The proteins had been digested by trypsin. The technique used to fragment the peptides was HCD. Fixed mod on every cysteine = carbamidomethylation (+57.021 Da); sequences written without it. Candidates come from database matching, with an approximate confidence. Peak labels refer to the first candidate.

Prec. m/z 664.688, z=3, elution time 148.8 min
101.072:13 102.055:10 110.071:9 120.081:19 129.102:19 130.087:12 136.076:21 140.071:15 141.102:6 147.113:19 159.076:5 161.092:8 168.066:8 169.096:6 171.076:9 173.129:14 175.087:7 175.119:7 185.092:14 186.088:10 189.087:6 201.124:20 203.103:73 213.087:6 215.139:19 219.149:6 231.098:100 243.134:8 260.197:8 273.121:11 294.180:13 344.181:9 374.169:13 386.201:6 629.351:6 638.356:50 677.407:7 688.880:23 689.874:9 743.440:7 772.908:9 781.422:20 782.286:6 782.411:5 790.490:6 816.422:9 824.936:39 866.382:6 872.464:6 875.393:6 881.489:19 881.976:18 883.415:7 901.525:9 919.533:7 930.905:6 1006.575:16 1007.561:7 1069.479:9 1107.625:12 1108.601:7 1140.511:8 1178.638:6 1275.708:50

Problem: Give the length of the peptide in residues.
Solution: A total of 18 residues.

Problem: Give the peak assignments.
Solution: 101.07 is Q immonium, 102.06 is E immonium, 120.08 is F immonium, 129.10 is y1-H2O, 130.09 is y1-NH3, 141.10 is PA-CO internal, 147.11 is y1, 161.09 is TS-CO internal, 169.10 is PA internal, 171.08 is TS-H2O internal, 173.13 is LS-CO internal, 186.09 is GQ internal, 189.09 is TS internal, 201.12 is LS internal, 203.10 is a2, 213.09 is b2-H2O, 215.14 is EL-CO internal, 231.10 is b2, 243.13 is EL internal, 273.12 is SGQ internal, 344.18 is b3, 374.17 is SGQT internal, 386.20 is LSGQ internal, 629.35 is y11-H2O++, 638.36 is y11++, 677.41 is y5, 688.88 is y12++, 772.91 is y14-NH3++, 781.42 is y14++, 790.49 is y6, 816.42 is y15-NH3++, 824.94 is y15++, 872.46 is y16-H2O++, 881.49 is y16++, 901.53 is y7-H2O, 919.53 is y7, 1006.58 is y8, 1107.63 is y9, 1178.64 is y10, 1275.71 is y11

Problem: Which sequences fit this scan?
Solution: TELSGQTPATSELNFLRK (0.98)

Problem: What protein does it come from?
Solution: FERM domain-containing protein 5 (FRMD5, Q7Z6J6), residues 181 to 198.

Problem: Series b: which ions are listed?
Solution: b2 and b3.

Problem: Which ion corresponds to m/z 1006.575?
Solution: You are looking at y8 at m/z 1006.575, which corresponds to the last 8 residues (SELNFLRK), charge 1+.